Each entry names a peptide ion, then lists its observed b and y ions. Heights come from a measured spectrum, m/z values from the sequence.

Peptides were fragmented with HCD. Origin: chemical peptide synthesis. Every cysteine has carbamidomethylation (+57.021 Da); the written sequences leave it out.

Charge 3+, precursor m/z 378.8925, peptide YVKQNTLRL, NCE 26
251.671 6 y4(2+)
263.139 9 b2
288.203 17 y2
401.287 50 y3
436.769 100 y7(2+)
486.303 65 y8(2+)
502.335 30 y4
519.293 7 b4
616.378 28 y5
633.336 4 b5
744.436 63 y6

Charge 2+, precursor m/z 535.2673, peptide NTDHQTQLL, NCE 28
132.102 25 y1
216.098 6 b2
245.186 35 y2
349.149 9 b6(2+)
413.178 25 b7(2+)
468.184 6 b4
469.720 8 b8(2+)
596.242 14 b5
697.290 24 b6
825.349 100 b7
854.437 3 y7
938.433 30 b8

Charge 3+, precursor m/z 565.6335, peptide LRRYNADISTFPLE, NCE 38
148.060 41 y1
261.145 13 y2
352.204 2 b5(2+)
358.197 22 y3
387.722 2 b6(2+)
426.294 2 b3
445.236 100 b7(2+)
501.778 7 b8(2+)
545.294 20 b9(2+)
595.817 65 b10(2+)
669.352 48 b11(2+)
717.878 8 b12(2+)
774.437 3 b6
1190.628 2 b10

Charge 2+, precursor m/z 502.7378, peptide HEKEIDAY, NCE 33
182.081 98 y1
253.118 44 y2
262.627 1 b4(2+)
267.109 34 b2
319.169 15 b5(2+)
368.145 5 y3
376.682 61 b6(2+)
395.204 9 b3
412.201 100 b7(2+)
524.246 23 b4
637.330 52 b5
738.367 16 y6
752.357 66 b6
823.394 62 b7
867.409 21 y7

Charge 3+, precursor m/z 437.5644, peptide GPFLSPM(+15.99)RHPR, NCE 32
155.081 51 b2
175.119 7 y1
272.172 9 y2
302.150 15 b3
405.214 13 y6(2+)
409.231 7 y3
448.730 40 y7(2+)
505.272 73 y8(2+)
578.806 100 y9(2+)

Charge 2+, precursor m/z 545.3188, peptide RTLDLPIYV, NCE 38
118.086 9 y1
281.150 38 y2
348.706 1 b6(2+)
371.240 2 b3
486.267 82 b4
599.351 100 b5
696.404 12 b6
809.488 62 b7
972.551 4 b8

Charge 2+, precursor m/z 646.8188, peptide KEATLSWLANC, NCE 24
179.048 68 y1
258.145 2 b2
293.091 100 y2
329.182 6 b3
364.129 51 y3
408.716 2 b7(2+)
430.230 7 b4
465.258 9 b8(2+)
477.213 25 y4
500.777 8 b9(2+)
543.314 31 b5
557.798 4 b10(2+)
630.346 17 b6
663.292 14 y5
750.324 14 y6
816.425 35 b7
863.408 3 y7
929.509 56 b8
964.456 2 y8
1000.546 67 b9
1114.589 30 b10